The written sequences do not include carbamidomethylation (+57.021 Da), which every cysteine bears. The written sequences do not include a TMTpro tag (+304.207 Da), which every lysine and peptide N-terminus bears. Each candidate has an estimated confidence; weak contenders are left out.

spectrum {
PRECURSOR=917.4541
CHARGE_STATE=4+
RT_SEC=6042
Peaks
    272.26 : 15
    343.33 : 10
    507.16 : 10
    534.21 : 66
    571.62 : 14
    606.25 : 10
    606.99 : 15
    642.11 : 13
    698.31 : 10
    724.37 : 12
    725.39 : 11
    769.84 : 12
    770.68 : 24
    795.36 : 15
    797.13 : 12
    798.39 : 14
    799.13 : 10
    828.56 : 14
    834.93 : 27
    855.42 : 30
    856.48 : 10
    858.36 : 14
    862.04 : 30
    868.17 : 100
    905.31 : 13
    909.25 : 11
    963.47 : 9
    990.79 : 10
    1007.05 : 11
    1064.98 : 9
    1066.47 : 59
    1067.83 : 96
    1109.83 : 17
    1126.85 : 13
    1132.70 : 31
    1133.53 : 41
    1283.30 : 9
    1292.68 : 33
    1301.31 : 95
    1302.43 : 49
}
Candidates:
1. LAM[+15.9949]DFGGAGAAQQGLTDSCQSGGVPTAVQNLAPR as its M+1 isotope | toss-up
Identified fragments:
- 272.26: y2
- 343.33: y3
- 534.21: y10++
- 606.25: b10++
- 698.31: y6
- 769.84: b13++
- 797.13: y7
- 798.39: b14++
- 868.17: y8
- 963.47: b17++
- 1064.98: y21++
- 1066.47: y10

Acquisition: Species sampled: Homo sapiens. Conditions of this sample: material: cultured cells; health: pancreatic ductal adenocarcinoma (KRAS mutant); extract: total peptides (global proteome); multiplexed conditions: SCH772984 1 uM vs vehicle (DMSO), 1 h and 24 h; fraction: 8. Digest: trypsin. Setup: Orbitrap Fusion Lumos, CID. Fragment tolerance: 0.5 m/z.